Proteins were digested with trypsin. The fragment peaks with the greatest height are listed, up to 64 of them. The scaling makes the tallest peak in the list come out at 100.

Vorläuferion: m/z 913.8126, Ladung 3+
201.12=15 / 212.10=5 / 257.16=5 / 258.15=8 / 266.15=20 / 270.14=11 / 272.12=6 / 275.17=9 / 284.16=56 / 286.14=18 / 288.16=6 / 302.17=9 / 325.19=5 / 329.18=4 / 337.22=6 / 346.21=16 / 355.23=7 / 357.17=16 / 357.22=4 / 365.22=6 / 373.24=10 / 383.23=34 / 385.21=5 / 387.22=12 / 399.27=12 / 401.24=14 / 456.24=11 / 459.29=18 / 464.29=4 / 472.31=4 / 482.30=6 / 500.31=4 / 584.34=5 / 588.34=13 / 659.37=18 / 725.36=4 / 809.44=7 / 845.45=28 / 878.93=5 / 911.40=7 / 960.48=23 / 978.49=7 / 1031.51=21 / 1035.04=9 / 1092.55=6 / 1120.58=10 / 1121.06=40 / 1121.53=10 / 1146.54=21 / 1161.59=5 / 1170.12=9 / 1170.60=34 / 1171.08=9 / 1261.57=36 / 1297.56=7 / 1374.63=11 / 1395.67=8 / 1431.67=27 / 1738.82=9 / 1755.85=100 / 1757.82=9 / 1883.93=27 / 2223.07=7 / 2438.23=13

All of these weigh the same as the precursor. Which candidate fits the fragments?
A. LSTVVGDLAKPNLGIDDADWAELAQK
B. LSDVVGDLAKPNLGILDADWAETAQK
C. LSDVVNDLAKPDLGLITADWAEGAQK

(A)
Match counts for b and y ions: 18 for A, 3 for B and 3 for C.

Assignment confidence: secure
Interpreted peaks: 275.17 is y2 | 346.21 is y3 | 459.29 is y4 | 588.34 is y5 | 659.37 is y6 | 845.45 is y7 | 960.48 is y8 | 1031.51 is y9 | 1146.54 is y10 | 1261.57 is y11 | 1431.67 is y13 | 1755.85 is y16 | 1883.93 is y17 | 2438.23 is y23 | 201.12 is b2 | 302.17 is b3 | 401.24 is b4 | 500.31 is b5 | 257.16 is y2-18 | 258.15 is y2-17 | 329.18 is y3-17 | 1738.82 is y16-17 | 2223.07 is y21-17 | 1161.59 is y22-17^2+ | 284.16 is b3-18 | 383.23 is b4-18 | 482.30 is b5-18 | 373.24 is a4 | 472.31 is a5 | 212.10 is int(PN) | 270.14 is int(STV-18) | 272.12 is int(VGD) | 286.14 is int(GDL) | 288.16 is int(STV) | 325.19 is int(PNL) | 357.22 is int(TVVG) | 385.21 is int(VGDL) | 387.22 is int(STVV)